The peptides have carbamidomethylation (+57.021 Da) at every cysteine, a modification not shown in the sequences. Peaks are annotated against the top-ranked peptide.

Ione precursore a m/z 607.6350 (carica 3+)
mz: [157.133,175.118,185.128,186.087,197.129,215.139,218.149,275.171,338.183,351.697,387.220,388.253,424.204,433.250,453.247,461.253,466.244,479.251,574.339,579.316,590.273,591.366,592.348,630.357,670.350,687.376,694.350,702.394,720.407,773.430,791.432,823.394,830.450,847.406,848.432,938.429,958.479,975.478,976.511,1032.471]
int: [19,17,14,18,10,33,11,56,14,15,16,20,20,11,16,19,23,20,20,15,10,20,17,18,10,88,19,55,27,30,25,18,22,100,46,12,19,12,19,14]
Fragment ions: 175.118 is y1 +R, 338.183 is y2 +Y, 466.244 is y3 +Q, 579.316 is y4 +I, 694.350 is y5 +D, 823.394 is y6 +E, 938.429 is y7 +D, 185.128 is b2 +LA, 592.348 is b6-H2O, 433.250 is b9-H2O²⁺, 157.133 is a2
Candidate sequences:
1) LAAKPEVSSDEDIQYR (confidence 99%)
Modified residues: none; Calculated monoisotopic mass: 1819.8952 Da; Share of listed intensity explained: 19%; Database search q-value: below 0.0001; Organism: Cricetulus griseus; Observed mass: 1819.883 Da
Another precursor seems to contribute: EIVHIQAGQCGNQIGAK (3+), giving 218.149 is y2, 275.171 is y3, 388.253 is y4, 630.357 is y6, 687.376 is y7, 720.407 is b6, 847.406 is y8

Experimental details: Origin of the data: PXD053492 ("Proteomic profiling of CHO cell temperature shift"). Sampled organism(s): Cricetulus griseus. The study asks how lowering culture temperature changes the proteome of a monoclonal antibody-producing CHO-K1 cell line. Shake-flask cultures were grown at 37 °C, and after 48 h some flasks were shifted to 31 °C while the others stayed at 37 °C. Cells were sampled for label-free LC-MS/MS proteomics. Conditions of this sample: strain: CHO-K1 (monoclonal antibody producing); material: cells; medium: SFM-II; treatment: temperature shift to 31 °C. The protease used was trypsin. Recorded with HCD fragmentation (instrument: Orbitrap Eclipse).